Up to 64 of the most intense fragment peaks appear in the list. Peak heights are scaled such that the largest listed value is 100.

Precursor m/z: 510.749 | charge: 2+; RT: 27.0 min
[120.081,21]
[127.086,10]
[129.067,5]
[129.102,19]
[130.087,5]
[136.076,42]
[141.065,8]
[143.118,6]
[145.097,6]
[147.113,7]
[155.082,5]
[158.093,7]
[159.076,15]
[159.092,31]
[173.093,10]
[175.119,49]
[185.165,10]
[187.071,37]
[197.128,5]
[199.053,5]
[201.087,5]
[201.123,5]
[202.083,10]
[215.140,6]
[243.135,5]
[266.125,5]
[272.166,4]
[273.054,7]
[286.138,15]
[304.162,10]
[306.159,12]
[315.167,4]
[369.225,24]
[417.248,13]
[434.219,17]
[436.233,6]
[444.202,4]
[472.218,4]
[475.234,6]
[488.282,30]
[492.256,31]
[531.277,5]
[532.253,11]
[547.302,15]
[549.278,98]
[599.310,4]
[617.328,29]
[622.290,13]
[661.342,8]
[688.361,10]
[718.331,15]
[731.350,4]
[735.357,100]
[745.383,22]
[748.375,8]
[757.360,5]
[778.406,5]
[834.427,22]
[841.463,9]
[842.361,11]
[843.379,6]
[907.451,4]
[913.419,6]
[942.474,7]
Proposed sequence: GEVWGPGYR
Match probability: 99%
Lower-ranked matches: none close
Monoisotopic mass: 1019.4825 Da | Backbone bonds with an ion: 5 of 8 | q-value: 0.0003 | Observed mass: 1019.483 Da
Annotation: {"internal GP-CO": 127.09, "immonium Y": 136.08, "internal GP": 155.08, "y1-NH3": 158.09, "a2": 159.08, "immonium W": 159.09, "y1": 175.12, "b2": 187.07, "b3": 286.14, "b4": 472.22, "y4-NH3": 475.23, "y4": 492.26, "y5-NH3": 532.25, "y5": 549.28, "y6-NH3": 718.33, "y6": 735.36, "y7": 834.43}

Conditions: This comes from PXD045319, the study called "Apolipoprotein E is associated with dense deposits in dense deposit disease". The specimen is from Homo sapiens. Sample conditions: material: laser-microdissected glomeruli (FFPE kidney biopsy). The digesting enzyme was trypsin.